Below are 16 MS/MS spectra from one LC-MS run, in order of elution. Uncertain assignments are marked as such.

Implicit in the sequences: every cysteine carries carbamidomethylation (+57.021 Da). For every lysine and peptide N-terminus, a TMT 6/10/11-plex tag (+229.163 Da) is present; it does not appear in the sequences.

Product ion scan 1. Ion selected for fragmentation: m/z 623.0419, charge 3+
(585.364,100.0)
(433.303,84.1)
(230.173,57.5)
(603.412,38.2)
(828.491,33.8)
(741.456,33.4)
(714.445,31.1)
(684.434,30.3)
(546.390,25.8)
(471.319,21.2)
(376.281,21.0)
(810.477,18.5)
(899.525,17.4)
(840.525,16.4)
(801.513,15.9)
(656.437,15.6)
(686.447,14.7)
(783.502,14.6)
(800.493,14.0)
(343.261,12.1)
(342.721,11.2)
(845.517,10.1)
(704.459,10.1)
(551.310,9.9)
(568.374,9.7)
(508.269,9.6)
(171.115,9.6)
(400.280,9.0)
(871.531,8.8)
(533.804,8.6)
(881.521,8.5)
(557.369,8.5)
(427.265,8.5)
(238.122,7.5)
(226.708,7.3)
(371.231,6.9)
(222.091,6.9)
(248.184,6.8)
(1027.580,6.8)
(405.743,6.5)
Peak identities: no ion series assigned
Top hit: no reliable match

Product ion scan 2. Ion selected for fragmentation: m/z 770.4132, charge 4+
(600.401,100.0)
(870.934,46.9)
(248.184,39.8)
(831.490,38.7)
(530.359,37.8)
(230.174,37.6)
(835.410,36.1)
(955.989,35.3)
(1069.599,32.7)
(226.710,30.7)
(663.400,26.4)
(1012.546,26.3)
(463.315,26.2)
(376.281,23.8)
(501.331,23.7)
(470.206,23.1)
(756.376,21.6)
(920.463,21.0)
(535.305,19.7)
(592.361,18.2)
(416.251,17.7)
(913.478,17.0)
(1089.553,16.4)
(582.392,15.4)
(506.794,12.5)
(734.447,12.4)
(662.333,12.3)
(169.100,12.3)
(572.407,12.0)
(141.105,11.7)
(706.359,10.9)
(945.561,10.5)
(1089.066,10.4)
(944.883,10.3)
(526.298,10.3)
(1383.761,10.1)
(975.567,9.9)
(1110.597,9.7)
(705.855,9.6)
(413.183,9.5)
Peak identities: no ion series assigned
Top hit: none found

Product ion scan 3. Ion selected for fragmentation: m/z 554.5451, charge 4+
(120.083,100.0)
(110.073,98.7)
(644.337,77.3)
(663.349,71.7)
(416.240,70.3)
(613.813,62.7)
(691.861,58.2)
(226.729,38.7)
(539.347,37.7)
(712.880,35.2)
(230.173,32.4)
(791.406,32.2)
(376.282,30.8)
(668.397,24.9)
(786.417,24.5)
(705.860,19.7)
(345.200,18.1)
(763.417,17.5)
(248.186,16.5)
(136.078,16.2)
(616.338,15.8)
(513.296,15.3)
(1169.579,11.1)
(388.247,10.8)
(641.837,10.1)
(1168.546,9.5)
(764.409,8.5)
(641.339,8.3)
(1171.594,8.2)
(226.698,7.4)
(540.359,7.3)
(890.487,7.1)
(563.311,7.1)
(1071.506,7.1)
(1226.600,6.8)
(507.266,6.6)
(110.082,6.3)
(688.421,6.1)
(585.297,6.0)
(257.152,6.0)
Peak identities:
y1	376.282
y2	539.347
y3	668.397
y7	1169.579
y7++	585.297
y8	1226.600
y8++	613.813
y9++	663.349
y10++	712.880
y11++	786.417
b1	345.200
b2	416.240
b3	513.296
b4	644.337
b5	791.406
b6	890.487
a2	388.247
a4	616.338
a5	763.417
immonium H	110.073
immonium F	120.083
immonium Y	136.078
intact tag	230.173
y2 isotope	540.359
a5 isotope	764.409
Top hit: DAPMFVVGVNEHEYK and a sodium ion in place of a proton (+21.982 Da), position not fixed by the fragments (strong)

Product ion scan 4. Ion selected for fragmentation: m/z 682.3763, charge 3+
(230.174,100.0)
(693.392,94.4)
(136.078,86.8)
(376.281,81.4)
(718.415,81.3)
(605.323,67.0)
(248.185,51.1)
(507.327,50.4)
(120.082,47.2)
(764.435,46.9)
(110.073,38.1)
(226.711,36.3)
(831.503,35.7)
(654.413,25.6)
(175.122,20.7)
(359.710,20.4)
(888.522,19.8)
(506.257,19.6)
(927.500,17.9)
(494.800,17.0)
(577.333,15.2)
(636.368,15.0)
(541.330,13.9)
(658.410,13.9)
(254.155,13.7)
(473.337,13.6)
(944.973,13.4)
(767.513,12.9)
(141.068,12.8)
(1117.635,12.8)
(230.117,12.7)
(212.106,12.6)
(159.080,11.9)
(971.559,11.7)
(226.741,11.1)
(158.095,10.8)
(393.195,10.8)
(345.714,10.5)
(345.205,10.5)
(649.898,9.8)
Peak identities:
y1	376.281
y2	507.327
y3	636.368
y4	693.392
y5	764.435
y6	927.500
b2	506.257
b3	605.323
b4	718.415
b5	831.503
b6	888.522
b8	1117.635
b3-CH4SO	541.330
b4-CH4SO	654.413
b7-H2O	971.559
a3	577.333
int. GT-H2O	141.068
int. GT	159.080
int. TQ-H2O	212.106
int. TQ	230.117
immonium Y	136.078
intact tag	230.174
Top hit: EM(ox)VILGTQYAGEMK at M+1 (very strong)

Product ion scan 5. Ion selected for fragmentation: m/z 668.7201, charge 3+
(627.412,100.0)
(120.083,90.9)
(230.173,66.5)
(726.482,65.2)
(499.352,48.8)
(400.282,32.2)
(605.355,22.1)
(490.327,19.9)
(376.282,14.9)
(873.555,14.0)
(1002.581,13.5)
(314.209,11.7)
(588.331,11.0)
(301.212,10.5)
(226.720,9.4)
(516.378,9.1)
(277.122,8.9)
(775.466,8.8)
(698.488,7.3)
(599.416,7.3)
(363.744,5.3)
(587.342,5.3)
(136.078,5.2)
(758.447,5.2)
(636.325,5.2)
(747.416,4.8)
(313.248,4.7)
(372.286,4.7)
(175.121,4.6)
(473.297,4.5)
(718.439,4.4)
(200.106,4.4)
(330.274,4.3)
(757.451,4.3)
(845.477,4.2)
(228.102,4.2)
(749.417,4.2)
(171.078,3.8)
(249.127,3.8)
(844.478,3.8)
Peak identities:
y1	376.282
y2	490.327
y3	605.355
y4	718.439
y5	775.466
b1	301.212
b2	400.282
b3	499.352
b4	627.412
b5	726.482
b6	873.555
y2-NH3	473.297
y3-H2O	587.342
y3-NH3	588.331
y5-H2O	757.451
y6-H2O	844.478
y6-NH3	845.477
a2	372.286
a4	599.416
a5	698.488
parent++	1002.581
int. T(-h2o)S	171.078
int. GT(-h2o)S	228.102
int. FE-CO	249.127
int. FE	277.122
immonium F	120.083
intact tag	230.173
Top hit: AVVQVFEGT(-h2o)SGIDNK (weak); alternatively AVVQVFEGTS(-h2o)GIDNK (very weak); alternatively AVVQVFE(-h2o)GTSGIDNK (very weak)
Localization is not certain.

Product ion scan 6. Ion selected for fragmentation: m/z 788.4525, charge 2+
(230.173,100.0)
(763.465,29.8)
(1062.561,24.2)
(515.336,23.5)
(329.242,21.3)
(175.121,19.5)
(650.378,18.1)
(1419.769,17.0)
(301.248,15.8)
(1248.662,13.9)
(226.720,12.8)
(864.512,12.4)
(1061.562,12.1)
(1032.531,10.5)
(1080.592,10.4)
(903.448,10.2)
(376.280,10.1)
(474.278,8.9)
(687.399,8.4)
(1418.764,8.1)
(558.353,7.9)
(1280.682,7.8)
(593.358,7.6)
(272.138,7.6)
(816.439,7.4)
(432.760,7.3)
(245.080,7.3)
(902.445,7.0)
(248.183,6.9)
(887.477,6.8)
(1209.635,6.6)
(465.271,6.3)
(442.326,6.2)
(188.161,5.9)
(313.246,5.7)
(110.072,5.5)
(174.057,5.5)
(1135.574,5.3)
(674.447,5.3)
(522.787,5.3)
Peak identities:
y1	175.121
y4	515.336
b1	329.242
b2	442.326
b7	1061.562
y2-NH3	272.138
y7-NH3	902.445
a1	301.248
intact tag	230.173
Top hit: VINTW(diox)ADIINR (very weak)

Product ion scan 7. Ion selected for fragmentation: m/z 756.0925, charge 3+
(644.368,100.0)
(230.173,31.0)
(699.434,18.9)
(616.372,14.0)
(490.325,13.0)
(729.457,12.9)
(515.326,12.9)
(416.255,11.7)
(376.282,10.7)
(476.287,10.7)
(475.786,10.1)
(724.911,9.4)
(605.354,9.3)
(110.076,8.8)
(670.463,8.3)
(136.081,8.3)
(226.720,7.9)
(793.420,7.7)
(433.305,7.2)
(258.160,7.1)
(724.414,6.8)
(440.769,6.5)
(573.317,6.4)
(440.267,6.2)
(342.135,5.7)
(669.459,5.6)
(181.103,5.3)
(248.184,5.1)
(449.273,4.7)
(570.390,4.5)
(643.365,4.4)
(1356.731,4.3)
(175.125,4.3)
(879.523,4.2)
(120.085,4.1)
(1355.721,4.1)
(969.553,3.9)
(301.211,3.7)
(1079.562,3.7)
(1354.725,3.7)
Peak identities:
y1	376.282
y2	490.325
y3	605.354
y5	793.420
b3	570.390
b4	699.434
b6-H2O	879.523
intact tag	230.173
Top hit: IINEPTAAALSYGMN(deam)NK (strong)

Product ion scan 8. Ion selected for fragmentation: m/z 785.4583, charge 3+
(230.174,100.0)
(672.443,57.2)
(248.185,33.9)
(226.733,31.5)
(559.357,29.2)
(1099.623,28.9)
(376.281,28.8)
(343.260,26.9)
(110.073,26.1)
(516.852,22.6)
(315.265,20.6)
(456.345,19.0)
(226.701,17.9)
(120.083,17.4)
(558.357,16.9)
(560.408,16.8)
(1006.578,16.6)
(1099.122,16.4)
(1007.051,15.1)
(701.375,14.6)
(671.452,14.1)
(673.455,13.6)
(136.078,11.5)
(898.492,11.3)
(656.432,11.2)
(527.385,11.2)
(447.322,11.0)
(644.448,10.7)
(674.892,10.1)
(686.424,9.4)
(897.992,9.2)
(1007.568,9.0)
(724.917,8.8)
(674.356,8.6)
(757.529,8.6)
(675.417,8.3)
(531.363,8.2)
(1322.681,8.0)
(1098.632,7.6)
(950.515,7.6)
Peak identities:
y1	376.281
y2	447.322
y3	560.408
y5++	516.852
y13++	1006.578
b1	343.260
b2	456.345
b3	527.385
b4	656.432
b9	1322.681
b11++	897.992
y7-NH3++	674.892
a1	315.265
immonium F	120.083
intact tag	230.174
b11++ isotope	898.492
Top hit: ILAEEFGW(diox)DKDLAK (strong)

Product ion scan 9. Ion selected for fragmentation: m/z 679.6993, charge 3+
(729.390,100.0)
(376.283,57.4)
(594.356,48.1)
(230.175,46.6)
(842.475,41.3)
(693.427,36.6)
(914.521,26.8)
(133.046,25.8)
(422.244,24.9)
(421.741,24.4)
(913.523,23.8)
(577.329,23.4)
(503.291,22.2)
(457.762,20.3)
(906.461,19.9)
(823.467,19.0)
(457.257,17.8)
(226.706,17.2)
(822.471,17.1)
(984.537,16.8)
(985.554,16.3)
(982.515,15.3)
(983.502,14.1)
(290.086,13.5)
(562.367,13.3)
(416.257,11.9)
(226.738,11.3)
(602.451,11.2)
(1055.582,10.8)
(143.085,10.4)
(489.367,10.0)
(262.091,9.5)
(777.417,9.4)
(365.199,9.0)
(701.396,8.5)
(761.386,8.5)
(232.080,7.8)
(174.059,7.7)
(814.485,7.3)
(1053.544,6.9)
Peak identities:
y1	376.283
y2	594.356
y3	693.427
y4	822.471
y6	1053.544
b1	416.257
b2	503.291
b4	729.390
b5	842.475
b6	913.523
b8	1055.582
y2-NH3	577.329
a4	701.396
a5	814.485
int. AA	143.085
int. AC	232.080
int. CE-CO	262.091
int. CE	290.086
immonium C(cam)	133.046
intact tag	230.175
b6 isotope	914.521
Top hit: WSPELAAACEVW(diox)K (strong)

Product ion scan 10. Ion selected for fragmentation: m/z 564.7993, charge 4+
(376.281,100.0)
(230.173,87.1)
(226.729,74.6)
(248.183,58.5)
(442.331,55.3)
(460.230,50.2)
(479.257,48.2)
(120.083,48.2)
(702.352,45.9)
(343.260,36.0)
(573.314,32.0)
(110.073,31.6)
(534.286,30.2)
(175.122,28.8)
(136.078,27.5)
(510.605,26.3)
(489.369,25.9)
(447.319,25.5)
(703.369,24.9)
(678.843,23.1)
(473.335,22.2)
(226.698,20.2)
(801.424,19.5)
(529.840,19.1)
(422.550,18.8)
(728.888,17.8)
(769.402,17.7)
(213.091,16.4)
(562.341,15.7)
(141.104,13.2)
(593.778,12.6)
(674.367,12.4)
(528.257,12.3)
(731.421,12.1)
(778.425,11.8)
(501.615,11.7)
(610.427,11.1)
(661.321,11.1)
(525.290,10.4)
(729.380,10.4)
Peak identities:
y1	376.281
y2	447.319
y3	562.341
y8++	593.778
y10++	678.843
b2	460.230
b3	573.314
b4	702.352
b5	801.424
y7-NH3++	528.257
y12-NH3++	769.402
a4	674.367
immonium F	120.083
intact tag	230.173
Top hit: DDIEVVAVNDPFIDAK + a calcium ion in place of two protons (+37.947 Da) (site open) (strong)

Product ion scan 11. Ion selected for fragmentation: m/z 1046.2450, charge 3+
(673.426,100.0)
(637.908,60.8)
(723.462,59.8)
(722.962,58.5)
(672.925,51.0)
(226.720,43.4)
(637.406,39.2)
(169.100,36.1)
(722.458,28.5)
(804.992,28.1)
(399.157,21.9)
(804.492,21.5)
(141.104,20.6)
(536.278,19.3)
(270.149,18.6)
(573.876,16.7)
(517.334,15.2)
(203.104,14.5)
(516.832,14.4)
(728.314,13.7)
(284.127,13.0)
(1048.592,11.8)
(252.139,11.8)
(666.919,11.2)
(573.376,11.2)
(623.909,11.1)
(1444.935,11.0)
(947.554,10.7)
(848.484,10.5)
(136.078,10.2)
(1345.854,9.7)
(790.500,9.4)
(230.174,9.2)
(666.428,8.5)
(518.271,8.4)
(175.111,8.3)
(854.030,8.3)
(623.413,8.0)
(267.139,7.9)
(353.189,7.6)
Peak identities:
y2	267.139
y5	536.278
b6++	516.832
b7++	573.376
b8++	637.406
b9++	672.925
b10++	722.458
y5-H2O	518.271
int. PAT-H2O	252.139
int. PAT	270.149
int. PAD	284.127
int. PADD	399.157
immonium Y	136.078
intact tag	230.174
b6++ isotope	517.334
b8++ isotope	637.908
Top hit: KGSITSIQAVYVPADDLTDPAPATTF (strong)

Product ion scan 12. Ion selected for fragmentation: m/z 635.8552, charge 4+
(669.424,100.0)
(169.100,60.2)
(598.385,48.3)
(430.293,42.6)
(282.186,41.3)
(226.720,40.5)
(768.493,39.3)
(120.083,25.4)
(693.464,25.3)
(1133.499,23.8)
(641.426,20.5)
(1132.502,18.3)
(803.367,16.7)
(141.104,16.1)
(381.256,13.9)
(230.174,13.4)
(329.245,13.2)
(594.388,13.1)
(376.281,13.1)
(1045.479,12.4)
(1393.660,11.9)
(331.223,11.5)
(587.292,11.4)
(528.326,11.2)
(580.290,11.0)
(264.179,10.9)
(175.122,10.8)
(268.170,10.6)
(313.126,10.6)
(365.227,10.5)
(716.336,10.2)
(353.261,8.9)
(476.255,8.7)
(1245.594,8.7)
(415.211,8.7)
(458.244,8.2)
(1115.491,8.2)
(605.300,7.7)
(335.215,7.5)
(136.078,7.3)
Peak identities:
y1	175.122
y4	476.255
y5	605.300
y6	716.336
y7	803.367
y10	1045.479
y11	1132.502
y12	1245.594
b1	331.223
b2	430.293
b4	598.385
b5	669.424
b6	768.493
y4-H2O	458.244
y5-H2O	587.292
y11-NH3	1115.491
a5	641.426
int. PA-CO	141.104
int. PA	169.100
int. VPA	268.170
int. PAI	282.186
int. VPAI	381.256
int. PAIVF	528.326
immonium F	120.083
intact tag	230.174
y11 isotope	1133.499
Top hit: TVPAAVPAIVFLSGGQSE(-h2o)EEATR (weak); alternatively TVPAAVPAIVFLSGGQS(-h2o)EEEATR (very weak); alternatively TVPAAVPAIVFLSGGQSEEEAT(-h2o)R (very weak); alternatively TVPAAVPAIVFLSGGQSEE(-h2o)EATR (very weak)
Localization is not certain.

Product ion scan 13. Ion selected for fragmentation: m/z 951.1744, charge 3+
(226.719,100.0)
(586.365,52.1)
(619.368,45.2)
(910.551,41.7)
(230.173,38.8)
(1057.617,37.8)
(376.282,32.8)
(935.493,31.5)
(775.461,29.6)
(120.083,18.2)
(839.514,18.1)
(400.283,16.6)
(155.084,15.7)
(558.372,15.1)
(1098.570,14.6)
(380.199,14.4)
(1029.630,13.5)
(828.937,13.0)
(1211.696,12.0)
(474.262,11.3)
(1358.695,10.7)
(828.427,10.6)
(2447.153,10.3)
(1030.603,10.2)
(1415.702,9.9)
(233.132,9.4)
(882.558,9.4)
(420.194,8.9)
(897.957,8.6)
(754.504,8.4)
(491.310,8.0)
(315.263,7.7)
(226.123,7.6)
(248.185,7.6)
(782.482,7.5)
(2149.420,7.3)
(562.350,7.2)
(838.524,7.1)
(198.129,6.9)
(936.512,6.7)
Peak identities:
y1	376.282
y2	491.310
y3	562.350
y4	619.368
y6	775.461
y7	935.493
y8	1098.570
y10	1358.695
y11	1415.702
y15++	897.957
b2	400.283
b3	586.365
b5	782.482
b6	839.514
b7	910.551
b8	1057.617
b10	1211.696
a1	315.263
a3	558.372
a5	754.504
a7	882.558
a8	1029.630
int. PG	155.084
int. PQ-CO	198.129
int. PQ	226.123
int. PGPQ	380.199
immonium F	120.083
intact tag	230.173
y7 isotope	936.512
Top hit: LGWPVGAFPGPQGPYYCGVGADK (very strong)

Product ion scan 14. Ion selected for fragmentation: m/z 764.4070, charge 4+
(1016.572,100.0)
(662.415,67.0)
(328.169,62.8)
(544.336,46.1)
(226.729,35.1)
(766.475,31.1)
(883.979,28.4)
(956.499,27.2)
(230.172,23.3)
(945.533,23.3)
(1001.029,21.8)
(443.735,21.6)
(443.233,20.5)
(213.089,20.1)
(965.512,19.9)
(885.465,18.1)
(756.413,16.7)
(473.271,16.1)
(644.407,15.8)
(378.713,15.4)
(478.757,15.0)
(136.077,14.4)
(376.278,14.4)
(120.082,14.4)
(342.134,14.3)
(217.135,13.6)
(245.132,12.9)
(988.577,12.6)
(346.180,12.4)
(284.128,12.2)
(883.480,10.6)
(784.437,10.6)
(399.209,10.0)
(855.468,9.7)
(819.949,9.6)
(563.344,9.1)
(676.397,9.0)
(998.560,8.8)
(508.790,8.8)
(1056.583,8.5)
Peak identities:
y1	376.278
y4	676.397
y16++	883.480
b3	544.336
b5	756.413
b6	885.465
b7	956.499
immonium Y	136.077
intact tag	230.172
Top hit: SINPDEAVAYGAAVQAAILSGEGNEK, carrying a sodium ion in place of a proton (+21.982 Da) at an undetermined site (weak)

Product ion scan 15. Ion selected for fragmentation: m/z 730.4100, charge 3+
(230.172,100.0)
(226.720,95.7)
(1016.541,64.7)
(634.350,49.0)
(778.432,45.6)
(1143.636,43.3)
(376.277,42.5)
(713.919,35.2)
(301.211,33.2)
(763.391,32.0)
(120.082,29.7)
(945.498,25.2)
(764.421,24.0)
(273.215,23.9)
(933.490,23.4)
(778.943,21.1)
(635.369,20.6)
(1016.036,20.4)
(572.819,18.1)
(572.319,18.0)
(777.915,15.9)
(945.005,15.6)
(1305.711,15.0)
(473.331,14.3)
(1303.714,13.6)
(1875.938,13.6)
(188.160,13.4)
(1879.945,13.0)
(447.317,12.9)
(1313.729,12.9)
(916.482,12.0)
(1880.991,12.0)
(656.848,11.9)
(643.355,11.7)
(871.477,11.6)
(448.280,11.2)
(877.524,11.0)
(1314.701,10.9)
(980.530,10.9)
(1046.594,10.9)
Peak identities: no ion series assigned
Top hit: unassigned

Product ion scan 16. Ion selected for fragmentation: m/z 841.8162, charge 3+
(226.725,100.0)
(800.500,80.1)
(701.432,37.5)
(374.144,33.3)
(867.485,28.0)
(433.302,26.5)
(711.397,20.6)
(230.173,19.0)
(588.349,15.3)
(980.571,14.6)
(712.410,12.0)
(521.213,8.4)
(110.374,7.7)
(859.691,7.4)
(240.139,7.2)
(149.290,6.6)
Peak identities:
y2	433.302
y4	711.397
y6	867.485
y7	980.571
b3	588.349
b4	701.432
b5	800.500
int. PEM(ox)	374.144
intact tag	230.173
y4 isotope	712.410
Top hit: NMIIVPEM(ox)IGSIIGVYN(deam)GK (strong)

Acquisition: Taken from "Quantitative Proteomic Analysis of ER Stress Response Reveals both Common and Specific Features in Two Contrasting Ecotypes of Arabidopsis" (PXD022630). Origin (species): Arabidopsis thaliana. Conditions of this sample: material: whole seedlings. The proteins were cleaved with trypsin. The instrument in this experiment was Q Exactive; ions were fragmented by HCD.